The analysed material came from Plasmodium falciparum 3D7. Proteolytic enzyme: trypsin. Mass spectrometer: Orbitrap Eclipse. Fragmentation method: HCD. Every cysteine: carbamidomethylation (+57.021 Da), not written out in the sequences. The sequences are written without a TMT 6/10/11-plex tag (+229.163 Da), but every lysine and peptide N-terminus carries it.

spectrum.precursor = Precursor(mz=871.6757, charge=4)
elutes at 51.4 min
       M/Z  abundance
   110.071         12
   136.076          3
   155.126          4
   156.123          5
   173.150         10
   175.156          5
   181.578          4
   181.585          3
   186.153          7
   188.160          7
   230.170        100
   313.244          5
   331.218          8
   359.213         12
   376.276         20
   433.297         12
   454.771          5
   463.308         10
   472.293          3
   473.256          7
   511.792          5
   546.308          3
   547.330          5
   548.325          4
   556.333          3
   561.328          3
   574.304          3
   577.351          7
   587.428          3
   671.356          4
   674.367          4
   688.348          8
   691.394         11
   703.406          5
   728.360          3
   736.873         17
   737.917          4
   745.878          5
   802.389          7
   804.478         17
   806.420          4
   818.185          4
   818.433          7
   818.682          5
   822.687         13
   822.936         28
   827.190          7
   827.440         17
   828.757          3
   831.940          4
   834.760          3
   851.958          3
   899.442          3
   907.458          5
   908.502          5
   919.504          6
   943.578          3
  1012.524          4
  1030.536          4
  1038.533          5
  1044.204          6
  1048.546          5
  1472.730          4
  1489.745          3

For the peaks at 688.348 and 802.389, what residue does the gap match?
The distance between the peaks is 114.041, which fits the residue mass of asparagine (N), 114.043.

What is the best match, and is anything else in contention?
1. ENTNNS[Phospho]KEDINNS[Phospho]KEDINNSK 0.99

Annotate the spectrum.
376.28 y1, 463.31 y2, 577.35 y3, 691.39 y4, 804.48 y5, 919.50 y6, 1048.55 y7, 703.41 y8(2+), 359.21 b1, 473.26 b2, 574.30 b3, 688.35 b4, 802.39 b5, 674.37 y4-NH3, 1030.54 y7-H2O, 737.92 y9-H3PO4(2+), 851.96 y11-H3PO4(2+), 908.50 y12-H3PO4(2+), 1472.73 b9-H3PO4, 736.87 b9-H3PO4(2+), 907.46 b12-H3PO4(2+), 331.22 a1, 546.31 a3, 230.17 intact tag